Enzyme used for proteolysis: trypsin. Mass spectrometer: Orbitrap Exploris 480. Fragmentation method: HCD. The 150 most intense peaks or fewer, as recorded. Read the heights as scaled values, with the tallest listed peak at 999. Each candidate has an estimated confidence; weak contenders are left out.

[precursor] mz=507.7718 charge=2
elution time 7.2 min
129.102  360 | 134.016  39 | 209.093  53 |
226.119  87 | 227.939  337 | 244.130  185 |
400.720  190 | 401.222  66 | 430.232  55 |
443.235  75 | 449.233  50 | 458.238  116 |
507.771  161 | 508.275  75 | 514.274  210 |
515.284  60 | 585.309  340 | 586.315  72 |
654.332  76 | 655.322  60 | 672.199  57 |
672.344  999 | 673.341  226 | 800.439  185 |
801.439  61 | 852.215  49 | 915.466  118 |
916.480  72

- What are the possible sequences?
  VDKSAANGPR, 0.99

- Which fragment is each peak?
  244.130 internal DK, 400.720 y8^2, 401.222 y8^2 13C, 430.232 b4, 443.235 y4, 449.233 y9-18^2, 458.238 y9^2, 507.771 precursor^2, 508.275 precursor^2 13C, 514.274 y5, 585.309 y6, 586.315 y6 13C, 654.332 y7-18, 655.322 y7-17, 672.344 y7, 673.341 y7 13C, 800.439 y8, 801.439 y8 13C, 915.466 y9

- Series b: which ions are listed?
  b4.

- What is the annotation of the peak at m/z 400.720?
  The signal at m/z 400.720 corresponds to y8^2, namely the last 8 residues (KSAANGPR), charge 2+.